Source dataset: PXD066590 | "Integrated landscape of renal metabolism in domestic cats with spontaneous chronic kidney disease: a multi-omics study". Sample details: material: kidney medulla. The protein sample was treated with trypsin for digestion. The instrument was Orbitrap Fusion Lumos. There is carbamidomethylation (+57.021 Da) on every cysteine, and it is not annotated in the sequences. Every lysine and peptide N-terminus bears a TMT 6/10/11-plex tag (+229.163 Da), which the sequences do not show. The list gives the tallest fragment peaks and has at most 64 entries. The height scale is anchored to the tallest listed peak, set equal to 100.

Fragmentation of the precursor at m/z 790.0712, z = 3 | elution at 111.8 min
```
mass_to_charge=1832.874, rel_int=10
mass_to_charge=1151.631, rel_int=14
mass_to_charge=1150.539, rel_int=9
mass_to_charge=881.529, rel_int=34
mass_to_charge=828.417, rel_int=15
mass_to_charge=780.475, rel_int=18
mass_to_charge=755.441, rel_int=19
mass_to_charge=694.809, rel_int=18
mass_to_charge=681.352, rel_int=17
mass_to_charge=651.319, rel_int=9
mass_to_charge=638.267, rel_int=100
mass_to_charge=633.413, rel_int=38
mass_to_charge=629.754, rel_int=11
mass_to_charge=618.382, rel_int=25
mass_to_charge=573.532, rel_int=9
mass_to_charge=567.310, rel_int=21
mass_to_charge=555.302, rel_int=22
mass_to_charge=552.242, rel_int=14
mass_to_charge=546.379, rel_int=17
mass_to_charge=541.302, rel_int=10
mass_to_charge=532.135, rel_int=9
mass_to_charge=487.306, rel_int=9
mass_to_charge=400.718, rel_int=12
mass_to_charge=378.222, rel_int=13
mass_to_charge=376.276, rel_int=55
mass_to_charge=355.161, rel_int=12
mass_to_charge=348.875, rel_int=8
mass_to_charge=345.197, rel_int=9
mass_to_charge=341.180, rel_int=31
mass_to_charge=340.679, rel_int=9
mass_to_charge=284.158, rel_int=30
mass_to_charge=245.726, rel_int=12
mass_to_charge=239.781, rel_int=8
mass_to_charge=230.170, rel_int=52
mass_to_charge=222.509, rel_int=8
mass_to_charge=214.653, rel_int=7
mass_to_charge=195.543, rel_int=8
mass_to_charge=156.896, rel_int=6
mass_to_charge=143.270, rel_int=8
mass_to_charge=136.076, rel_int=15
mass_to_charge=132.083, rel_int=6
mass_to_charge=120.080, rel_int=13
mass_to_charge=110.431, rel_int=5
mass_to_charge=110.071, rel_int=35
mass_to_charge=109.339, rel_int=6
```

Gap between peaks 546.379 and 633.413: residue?
Gap: 87.034 | Match: serine (S) | Residue mass: 87.032

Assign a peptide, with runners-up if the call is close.
EAHNFCDGDLVTFSGIK, probability 0.99

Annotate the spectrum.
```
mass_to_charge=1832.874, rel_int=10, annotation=?
mass_to_charge=1151.631, rel_int=14, annotation=?
mass_to_charge=1150.539, rel_int=9, annotation=?
mass_to_charge=881.529, rel_int=34, annotation=y6
mass_to_charge=828.417, rel_int=15, annotation=b5
mass_to_charge=780.475, rel_int=18, annotation=y5
mass_to_charge=755.441, rel_int=19, annotation=?
mass_to_charge=694.809, rel_int=18, annotation=b10^2
mass_to_charge=681.352, rel_int=17, annotation=b4
mass_to_charge=651.319, rel_int=9, annotation=?
mass_to_charge=638.267, rel_int=100, annotation=b9^2
mass_to_charge=633.413, rel_int=38, annotation=y4
mass_to_charge=629.754, rel_int=11, annotation=b9-17^2
mass_to_charge=618.382, rel_int=25, annotation=?
mass_to_charge=573.532, rel_int=9, annotation=?
mass_to_charge=567.310, rel_int=21, annotation=b3
mass_to_charge=555.302, rel_int=22, annotation=?
mass_to_charge=552.242, rel_int=14, annotation=b7^2
mass_to_charge=546.379, rel_int=17, annotation=y3
mass_to_charge=541.302, rel_int=10, annotation=?
mass_to_charge=532.135, rel_int=9, annotation=?
mass_to_charge=487.306, rel_int=9, annotation=?
mass_to_charge=400.718, rel_int=12, annotation=?
mass_to_charge=378.222, rel_int=13, annotation=?
mass_to_charge=376.276, rel_int=55, annotation=y1
mass_to_charge=355.161, rel_int=12, annotation=?
mass_to_charge=348.875, rel_int=8, annotation=?
mass_to_charge=345.197, rel_int=9, annotation=?
mass_to_charge=341.180, rel_int=31, annotation=b4^2
mass_to_charge=340.679, rel_int=9, annotation=?
mass_to_charge=284.158, rel_int=30, annotation=b3^2
mass_to_charge=245.726, rel_int=12, annotation=?
mass_to_charge=239.781, rel_int=8, annotation=?
mass_to_charge=230.170, rel_int=52, annotation=cleaved tag
mass_to_charge=222.509, rel_int=8, annotation=?
mass_to_charge=214.653, rel_int=7, annotation=?
mass_to_charge=195.543, rel_int=8, annotation=?
mass_to_charge=156.896, rel_int=6, annotation=?
mass_to_charge=143.270, rel_int=8, annotation=?
mass_to_charge=136.076, rel_int=15, annotation=?
mass_to_charge=132.083, rel_int=6, annotation=?
mass_to_charge=120.080, rel_int=13, annotation=immonium F
mass_to_charge=110.431, rel_int=5, annotation=?
mass_to_charge=110.071, rel_int=35, annotation=immonium H
mass_to_charge=109.339, rel_int=6, annotation=?
```

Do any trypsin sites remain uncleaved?
No missed sites.

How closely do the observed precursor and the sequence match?
The theoretical value, m/z 790.0718, yields a relative error of -0.7 ppm.

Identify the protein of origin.
Ubiquitin-like modifier-activating enzyme 7 (UBE1L, G3XKQ8), residues 197 to 213; it is shared, with other genes numbering 1.

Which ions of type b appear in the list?
b3, b4, b5, b7, b9 and b10.